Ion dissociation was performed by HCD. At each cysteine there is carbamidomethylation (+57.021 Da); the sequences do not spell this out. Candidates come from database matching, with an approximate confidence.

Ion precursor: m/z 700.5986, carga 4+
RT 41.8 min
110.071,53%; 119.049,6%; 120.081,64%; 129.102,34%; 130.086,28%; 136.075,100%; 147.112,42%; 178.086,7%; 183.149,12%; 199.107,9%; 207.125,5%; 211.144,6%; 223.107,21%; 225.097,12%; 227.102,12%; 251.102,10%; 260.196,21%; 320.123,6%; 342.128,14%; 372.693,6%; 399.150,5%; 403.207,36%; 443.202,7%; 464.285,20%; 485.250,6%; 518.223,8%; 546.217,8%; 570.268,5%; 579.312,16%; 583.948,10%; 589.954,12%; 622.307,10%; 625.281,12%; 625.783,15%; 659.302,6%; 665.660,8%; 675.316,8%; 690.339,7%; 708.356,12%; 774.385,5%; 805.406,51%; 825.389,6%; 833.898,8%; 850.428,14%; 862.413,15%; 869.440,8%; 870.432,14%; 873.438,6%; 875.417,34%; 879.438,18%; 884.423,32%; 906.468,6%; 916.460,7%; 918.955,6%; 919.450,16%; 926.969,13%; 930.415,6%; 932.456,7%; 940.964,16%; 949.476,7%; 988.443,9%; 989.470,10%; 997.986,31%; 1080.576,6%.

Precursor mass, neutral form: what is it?
Result 2798.365 Da; calc: (m/z − 1.00728) × 4.

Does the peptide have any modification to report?
No, nothing to report.

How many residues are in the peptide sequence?
Number of residues: 23.

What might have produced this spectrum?
YSIDRHTDLDRFFTINPEDGFIK - 99%

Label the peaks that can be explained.
y1 147.112 | y2 260.196 | y4 464.285 | y5 579.312 | y6 708.356 | y7 805.406 | y7++ 403.207 | y8 919.450 | y15++ 906.468 | y19+++ 774.385 | y21+++ 850.428 | y22+++ 879.438 | b2 251.102 | b8 988.443 | b13++ 833.898 | b14++ 884.423 | b14+++ 589.954 | b15++ 940.964 | b16++ 997.986 | b16+++ 665.660 | y1-H2O 129.102 | y1-NH3 130.086 | y6-H2O 690.339 | b13-NH3++ 825.389 | b14-H2O++ 875.417 | b15-NH3++ 932.456 | b16-NH3++ 989.470 | a2 223.107 | PE-CO internal 199.107 | PE internal 227.102 | DGF internal 320.123 | PED internal 342.128 | PEDG internal 399.150 | PEDGF internal 546.217 | PEDGFI internal 659.302 | immonium H 110.071 | immonium F 120.081 | immonium Y 136.075

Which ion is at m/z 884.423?
The peak at m/z 884.423 is b14++: the first 14 residues (YSIDRHTDLDRFFT), charge 2+.